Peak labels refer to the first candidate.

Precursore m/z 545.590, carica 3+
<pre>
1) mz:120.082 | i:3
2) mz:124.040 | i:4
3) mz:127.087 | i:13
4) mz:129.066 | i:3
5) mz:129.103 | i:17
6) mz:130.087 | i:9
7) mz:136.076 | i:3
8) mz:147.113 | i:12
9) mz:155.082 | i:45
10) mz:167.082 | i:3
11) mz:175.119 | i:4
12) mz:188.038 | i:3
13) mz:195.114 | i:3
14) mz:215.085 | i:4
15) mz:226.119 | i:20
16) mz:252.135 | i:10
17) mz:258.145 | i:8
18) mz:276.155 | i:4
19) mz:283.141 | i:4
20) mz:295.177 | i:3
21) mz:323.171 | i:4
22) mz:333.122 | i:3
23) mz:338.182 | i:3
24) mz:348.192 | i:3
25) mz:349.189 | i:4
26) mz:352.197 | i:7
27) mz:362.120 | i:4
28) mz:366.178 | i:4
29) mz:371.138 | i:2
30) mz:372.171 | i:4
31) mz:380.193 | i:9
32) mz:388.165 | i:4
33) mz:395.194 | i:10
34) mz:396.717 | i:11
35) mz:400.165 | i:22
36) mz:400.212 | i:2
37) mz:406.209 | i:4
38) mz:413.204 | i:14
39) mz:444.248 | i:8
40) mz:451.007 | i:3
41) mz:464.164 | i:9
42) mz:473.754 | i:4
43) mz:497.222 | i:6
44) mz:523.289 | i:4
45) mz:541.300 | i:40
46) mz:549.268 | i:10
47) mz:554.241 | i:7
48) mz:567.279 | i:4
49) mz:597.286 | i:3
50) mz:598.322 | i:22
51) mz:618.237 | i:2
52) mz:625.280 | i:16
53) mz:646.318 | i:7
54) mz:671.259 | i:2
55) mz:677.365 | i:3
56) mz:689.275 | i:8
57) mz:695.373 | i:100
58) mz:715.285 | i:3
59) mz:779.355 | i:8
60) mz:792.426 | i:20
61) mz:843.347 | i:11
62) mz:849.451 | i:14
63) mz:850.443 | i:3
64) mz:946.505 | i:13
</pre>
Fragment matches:
internal PG-CO 127.087
b2 129.066
y1-H2O 129.103
y1-NH3 130.087
y1 147.113
internal PG 155.082
internal PP 195.114
internal PGA 226.119
internal PGP 252.135
y2-H2O 258.145
y2 276.155
internal GAPG 283.141
internal PGAP 323.171
b4 333.122
y7(2+) 348.192
internal PGPP 349.189
internal PGAPG 380.193
internal PPAE 395.194
y8(2+) 396.717
b5-CH4SO 400.165
internal PGPPG 406.209
y4 444.248
b5 464.164
y10(2+) 473.754
b6-CH4SO 497.222
y5-H2O 523.289
y5 541.300
internal PGPPAE 549.268
b7-CH4SO 554.241
y6 598.322
b7 618.237
b8-CH4SO 625.280
b8-H2O 671.259
y7-H2O 677.365
b8 689.275
y7 695.373
b10-CH4SO 779.355
y8 792.426
b10 843.347
y9 849.451
y10 946.505
ID: GAM(+15.99)GMPGAPGPPGPPAEK - 65%; GAMGM(+15.99)PGAPGPPGPPAEK - 20%
The doubt is over which residue is modified.
Protein match: Macrophage receptor MARCO (MARCO, Q9UEW3)
Taxon: Homo sapiens
Measured neutral mass: 1633.748 Da

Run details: The sample was prepared from Homo sapiens. Protein digestion was performed with trypsin. Fragmentation = HCD.